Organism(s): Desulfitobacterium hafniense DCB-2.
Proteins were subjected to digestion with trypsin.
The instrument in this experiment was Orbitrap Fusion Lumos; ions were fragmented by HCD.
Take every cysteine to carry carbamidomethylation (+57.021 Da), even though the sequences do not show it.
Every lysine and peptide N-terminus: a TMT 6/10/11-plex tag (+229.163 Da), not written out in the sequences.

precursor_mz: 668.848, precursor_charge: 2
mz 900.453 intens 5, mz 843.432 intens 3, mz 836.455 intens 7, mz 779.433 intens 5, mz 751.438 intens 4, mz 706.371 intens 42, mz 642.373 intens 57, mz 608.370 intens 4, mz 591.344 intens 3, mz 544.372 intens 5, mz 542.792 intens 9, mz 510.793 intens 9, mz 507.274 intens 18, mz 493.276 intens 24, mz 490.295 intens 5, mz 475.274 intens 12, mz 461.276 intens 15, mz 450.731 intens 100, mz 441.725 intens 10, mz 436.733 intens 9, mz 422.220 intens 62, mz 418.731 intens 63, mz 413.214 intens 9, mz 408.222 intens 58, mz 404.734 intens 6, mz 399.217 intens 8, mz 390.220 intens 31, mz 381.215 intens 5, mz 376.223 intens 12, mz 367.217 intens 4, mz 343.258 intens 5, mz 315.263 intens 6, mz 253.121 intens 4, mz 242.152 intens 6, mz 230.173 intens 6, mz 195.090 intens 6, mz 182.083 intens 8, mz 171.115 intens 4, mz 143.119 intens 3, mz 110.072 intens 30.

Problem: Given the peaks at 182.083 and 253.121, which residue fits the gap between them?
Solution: Gap: 71.038 | Match: alanine (A) | Residue mass: 71.037

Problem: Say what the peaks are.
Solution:
  182.083 y1 +Y
  253.121 y2 +A
  343.258 b1 +L
  490.295 b2 +M(ox)
  591.344 b3 +T
  706.371 b4 +D
  843.432 b5 +H
  422.220 b5 2+
  900.453 b6 +G
  450.731 b6 2+
  507.274 b7 2+ +L
  542.792 b8 2+ +A
  642.373 b4-CH4SO
  779.433 b5-CH4SO
  413.214 b5-H2O 2+
  836.455 b6-CH4SO
  441.725 b6-H2O 2+
  315.263 a1
  143.119 internal-GL-CO
  171.115 internal-GL
  195.090 internal-HG
  242.152 internal-GLA
  110.072 H immonium
  230.173 whole tag

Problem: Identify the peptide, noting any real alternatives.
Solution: LM(ox)TDHGLAAY
Posterior probability: 99%

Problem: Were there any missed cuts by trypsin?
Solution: Zero.

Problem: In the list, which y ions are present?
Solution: y1 and y2.